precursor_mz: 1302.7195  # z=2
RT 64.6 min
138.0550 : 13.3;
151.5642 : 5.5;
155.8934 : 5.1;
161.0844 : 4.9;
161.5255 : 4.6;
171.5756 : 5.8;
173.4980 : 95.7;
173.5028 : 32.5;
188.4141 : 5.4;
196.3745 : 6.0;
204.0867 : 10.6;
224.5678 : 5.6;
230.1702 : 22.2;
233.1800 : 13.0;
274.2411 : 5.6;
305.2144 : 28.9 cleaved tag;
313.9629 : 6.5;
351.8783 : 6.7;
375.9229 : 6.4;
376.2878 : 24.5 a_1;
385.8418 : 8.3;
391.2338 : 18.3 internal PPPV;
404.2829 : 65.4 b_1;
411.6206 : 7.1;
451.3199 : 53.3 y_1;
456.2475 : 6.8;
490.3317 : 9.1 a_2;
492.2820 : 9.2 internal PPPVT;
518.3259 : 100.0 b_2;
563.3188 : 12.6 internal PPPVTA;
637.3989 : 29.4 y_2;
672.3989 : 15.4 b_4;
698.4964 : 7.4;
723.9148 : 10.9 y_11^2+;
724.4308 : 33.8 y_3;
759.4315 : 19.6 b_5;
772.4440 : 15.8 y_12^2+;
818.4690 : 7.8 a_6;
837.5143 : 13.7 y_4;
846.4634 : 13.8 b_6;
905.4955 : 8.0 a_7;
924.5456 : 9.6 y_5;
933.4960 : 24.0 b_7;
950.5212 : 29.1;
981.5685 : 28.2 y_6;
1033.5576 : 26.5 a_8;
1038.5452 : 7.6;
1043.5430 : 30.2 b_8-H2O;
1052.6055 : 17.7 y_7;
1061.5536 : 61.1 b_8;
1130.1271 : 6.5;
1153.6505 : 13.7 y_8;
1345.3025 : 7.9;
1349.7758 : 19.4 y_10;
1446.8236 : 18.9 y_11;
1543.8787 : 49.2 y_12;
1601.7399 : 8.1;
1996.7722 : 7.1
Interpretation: [+304.2071]-VNPGSSSQPPPVTAGSLSWK[+304.2071], 0.99
Calculated mass: 2603.4204 Da | Share of listed intensity explained: 69% | Backbone bonds with an ion: 17 of 19 | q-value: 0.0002 | Protein's organism: Rattus norvegicus | Observed mass: 2603.424 Da | Order not shown by the fragments: P3-G4, P11-V12

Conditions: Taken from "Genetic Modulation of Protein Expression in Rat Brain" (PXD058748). The sample under study is from Rattus norvegicus. Experimental condition: material: whole brain. The protease here was trypsin. Instrument: Orbitrap Fusion, HCD.